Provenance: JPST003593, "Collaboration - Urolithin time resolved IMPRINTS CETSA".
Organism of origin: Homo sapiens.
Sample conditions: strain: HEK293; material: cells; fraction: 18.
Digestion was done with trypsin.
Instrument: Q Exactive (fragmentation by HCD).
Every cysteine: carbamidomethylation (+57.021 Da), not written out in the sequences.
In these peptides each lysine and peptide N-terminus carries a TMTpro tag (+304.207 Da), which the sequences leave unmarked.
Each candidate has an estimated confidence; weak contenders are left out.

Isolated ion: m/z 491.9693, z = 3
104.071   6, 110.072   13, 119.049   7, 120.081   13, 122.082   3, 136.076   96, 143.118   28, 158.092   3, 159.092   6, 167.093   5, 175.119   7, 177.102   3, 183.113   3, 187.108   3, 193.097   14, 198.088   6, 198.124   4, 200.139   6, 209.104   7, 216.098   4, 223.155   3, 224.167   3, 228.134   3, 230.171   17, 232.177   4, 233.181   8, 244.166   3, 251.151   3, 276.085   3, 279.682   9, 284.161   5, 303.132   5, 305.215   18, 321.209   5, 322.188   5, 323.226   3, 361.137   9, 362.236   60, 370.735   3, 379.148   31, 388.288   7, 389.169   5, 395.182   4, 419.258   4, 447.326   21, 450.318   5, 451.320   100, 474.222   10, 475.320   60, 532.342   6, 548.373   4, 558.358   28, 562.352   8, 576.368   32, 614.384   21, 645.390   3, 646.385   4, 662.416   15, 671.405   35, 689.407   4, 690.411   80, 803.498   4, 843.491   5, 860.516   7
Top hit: GITNLGYK
How sure: high
Molecular formula: C55[13C]14H114N12[15N]4O18 | Monoisotopic mass: 1472.8848 Da | Explained intensity: 66% | Bond coverage: 7 of 7 | Order not shown by the fragments: none
Peak identities:
136.076  immonium Y
198.088  internal TN-H2O
200.139  internal NL-CO
216.098  internal TN
228.134  internal NL
305.215  intact tag
362.236  b1
447.326  a2
451.320  y1
475.320  b2
548.373  a3
558.358  b3-H2O
576.368  b3
614.384  y2
662.416  a4
671.405  y3
690.411  b4
803.498  b5
843.491  b6-NH3
860.516  b6